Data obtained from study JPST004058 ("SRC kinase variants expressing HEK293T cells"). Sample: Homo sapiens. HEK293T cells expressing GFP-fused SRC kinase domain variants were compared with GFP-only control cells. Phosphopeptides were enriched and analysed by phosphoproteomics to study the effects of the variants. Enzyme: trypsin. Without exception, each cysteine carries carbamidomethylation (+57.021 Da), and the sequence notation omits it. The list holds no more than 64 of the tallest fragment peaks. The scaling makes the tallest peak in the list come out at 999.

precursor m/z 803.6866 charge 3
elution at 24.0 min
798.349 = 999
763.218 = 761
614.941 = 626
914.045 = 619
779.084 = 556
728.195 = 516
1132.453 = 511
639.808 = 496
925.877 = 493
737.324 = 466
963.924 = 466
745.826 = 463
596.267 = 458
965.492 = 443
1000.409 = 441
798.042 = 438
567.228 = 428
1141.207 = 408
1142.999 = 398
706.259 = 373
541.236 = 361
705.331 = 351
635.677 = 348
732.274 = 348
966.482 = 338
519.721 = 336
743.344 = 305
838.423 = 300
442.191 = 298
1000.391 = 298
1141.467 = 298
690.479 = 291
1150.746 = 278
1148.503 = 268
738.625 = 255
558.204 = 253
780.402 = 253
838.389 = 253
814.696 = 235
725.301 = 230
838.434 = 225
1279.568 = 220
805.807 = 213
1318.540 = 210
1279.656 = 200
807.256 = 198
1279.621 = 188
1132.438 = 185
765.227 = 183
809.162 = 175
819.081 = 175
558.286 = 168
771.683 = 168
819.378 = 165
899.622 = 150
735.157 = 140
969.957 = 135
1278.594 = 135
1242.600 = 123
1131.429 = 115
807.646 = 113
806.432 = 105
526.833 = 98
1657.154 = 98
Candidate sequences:
* KIY(ph)QEEEMPESGAGSEFNRK (60%)
Measured neutral mass: 2408.038 Da
Assigned peaks:
  639.808 y12++
  705.331 y13++
  725.301 b5-NH3
  780.402 y6
  965.492 y9
  1000.409 b7
  1131.429 b8
  1132.453 y19-NH3++
  1278.594 y12